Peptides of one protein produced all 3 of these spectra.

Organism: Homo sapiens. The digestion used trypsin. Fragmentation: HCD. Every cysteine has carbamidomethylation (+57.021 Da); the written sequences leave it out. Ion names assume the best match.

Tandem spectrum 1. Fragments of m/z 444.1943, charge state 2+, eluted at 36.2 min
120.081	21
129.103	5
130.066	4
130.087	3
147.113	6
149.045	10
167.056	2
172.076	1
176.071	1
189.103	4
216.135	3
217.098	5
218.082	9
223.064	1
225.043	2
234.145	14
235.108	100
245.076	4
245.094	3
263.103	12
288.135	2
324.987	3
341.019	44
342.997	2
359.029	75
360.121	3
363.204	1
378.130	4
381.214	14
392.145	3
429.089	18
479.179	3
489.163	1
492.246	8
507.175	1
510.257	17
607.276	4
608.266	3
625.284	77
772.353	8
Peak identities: y1+ at 147.113, y2+ at 234.145, y3+ at 381.214, y4+ at 510.257, y5+ at 625.284, y6+ at 772.353, b2+ at 263.103, b3+ at 378.130, b4+ at 507.175, y1-H2O+ at 129.103, y1-NH3+ at 130.087, y2-H2O+ at 216.135, y3-H2O+ at 363.204, y4-H2O+ at 492.246, y5-H2O+ at 607.276, b2-H2O+ at 245.094, b3-H2O+ at 360.121, b4-H2O+ at 489.163, a2+ at 235.108, a4+ at 479.179, int DE at 245.076, int FDE at 392.145, immonium F at 120.081
Likeliest peptide: N[+0.9840]FDEFSK
Conf.: secure
Competing matches: none close

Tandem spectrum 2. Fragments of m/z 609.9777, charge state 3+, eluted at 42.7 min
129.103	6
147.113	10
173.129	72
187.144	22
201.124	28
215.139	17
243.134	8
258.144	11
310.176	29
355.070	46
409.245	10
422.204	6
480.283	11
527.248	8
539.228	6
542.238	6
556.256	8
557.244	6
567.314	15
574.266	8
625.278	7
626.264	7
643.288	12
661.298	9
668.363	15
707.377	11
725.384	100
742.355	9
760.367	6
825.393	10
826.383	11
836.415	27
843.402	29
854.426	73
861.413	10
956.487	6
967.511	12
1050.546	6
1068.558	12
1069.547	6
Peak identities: y1+ at 147.113, y2+ at 310.176, y3+ at 409.245, y4+ at 480.283, y5+ at 567.314, y6+ at 668.363, y7+ at 725.384, y8+ at 854.426, y9+ at 967.511, y10+ at 1068.558, b2+ at 201.124, b3+ at 258.144, b6+ at 574.266, b7+ at 661.298, b8+ at 760.367, b9+ at 861.413, y1-H2O+ at 129.103, y7-H2O+ at 707.377, y8-H2O+ at 836.415, y10-H2O+ at 1050.546, b6-H2O+ at 556.256, b6-NH3+ at 557.244, b7-H2O+ at 643.288, b8-H2O+ at 742.355, b9-H2O+ at 843.402, b10-H2O+ at 956.487, a2+ at 173.129, int TI-CO at 187.144, int TI at 215.139, int IE at 243.134
Likeliest peptide: SLGMNASVTIEGTSAVYK
Conf.: secure
Competing matches: none close

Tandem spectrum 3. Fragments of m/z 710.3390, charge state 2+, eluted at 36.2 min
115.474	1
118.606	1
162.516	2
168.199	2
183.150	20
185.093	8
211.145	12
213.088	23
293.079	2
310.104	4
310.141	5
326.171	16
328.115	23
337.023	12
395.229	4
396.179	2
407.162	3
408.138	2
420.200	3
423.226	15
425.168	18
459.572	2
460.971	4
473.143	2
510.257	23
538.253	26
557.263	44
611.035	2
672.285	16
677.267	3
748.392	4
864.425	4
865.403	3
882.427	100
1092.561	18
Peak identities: y3+ at 420.200, y4+ at 557.263, y5+ at 672.285, y7+ at 882.427, y9+ at 1092.561, b2+ at 213.088, b3+ at 328.115, b4+ at 425.168, b5+ at 538.253, b7+ at 748.392, y7-NH3+ at 865.403, b3-H2O+ at 310.104, b4-H2O+ at 407.162, a2+ at 185.093, a5+ at 510.257, int PI-CO at 183.150, int PI at 211.145, int PDP at 310.141, int DPI at 326.171, int PDPI at 423.226
Likeliest peptide: DPDPIPLN[+0.9840]HNMR
Conf.: secure
Competing matches: none close

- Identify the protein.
  Mediator of RNA polymerase II transcription subunit 1 (MED1, Q15648).